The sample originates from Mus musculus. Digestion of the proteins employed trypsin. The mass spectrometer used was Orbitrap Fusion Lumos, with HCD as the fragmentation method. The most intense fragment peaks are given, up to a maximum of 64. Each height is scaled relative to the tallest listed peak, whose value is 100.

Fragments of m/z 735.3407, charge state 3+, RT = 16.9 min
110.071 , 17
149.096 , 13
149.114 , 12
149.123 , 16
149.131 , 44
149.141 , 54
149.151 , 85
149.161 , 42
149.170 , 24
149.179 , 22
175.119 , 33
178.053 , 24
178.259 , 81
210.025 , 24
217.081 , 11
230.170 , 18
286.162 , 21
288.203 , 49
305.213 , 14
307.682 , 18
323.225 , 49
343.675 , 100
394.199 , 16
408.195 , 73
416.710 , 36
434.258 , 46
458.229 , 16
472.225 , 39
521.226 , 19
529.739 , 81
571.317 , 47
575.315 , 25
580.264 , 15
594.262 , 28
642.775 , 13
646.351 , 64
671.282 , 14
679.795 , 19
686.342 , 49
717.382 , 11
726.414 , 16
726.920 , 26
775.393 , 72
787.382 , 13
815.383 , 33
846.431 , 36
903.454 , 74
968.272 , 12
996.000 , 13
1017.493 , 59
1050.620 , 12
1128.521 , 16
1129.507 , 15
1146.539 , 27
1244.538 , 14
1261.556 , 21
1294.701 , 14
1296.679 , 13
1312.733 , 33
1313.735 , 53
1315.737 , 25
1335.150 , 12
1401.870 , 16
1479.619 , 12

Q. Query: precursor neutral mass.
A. Multiplying (m/z − 1.00728) by 3 gives a neutral mass of 2203.000 Da.

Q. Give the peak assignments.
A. imm. H = 110.07, y1 = 175.12, b2 2+ = 286.16, y2 = 288.20, whole tag = 305.21, b3 2+ = 343.68, b4 2+ = 408.20, b1 = 434.26, b5 2+ = 472.23, b6-NH3 2+ = 521.23, b6 2+ = 529.74, b2 = 571.32, y5 = 575.32, b7 2+ = 594.26, y6 = 646.35, b9-NH3 2+ = 671.28, b9 2+ = 679.80, b3 = 686.34, y7 = 775.39, b4 = 815.38, y8 = 846.43, y9 = 903.45, y10 = 1017.49, y11-H2O = 1128.52, y11-NH3 = 1129.51, y11 = 1146.54, y12-NH3 = 1244.54, y12 = 1261.56

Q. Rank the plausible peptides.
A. [+304.2071]-EHDEQDENGAEASAELR (confidence 99%)

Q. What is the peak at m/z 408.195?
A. m/z 408.195 = b4 2+; the first 4 residues (EHDE), charge 2+.

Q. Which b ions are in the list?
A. b1, b2, b3, b4, b5, b6, b7 and b9.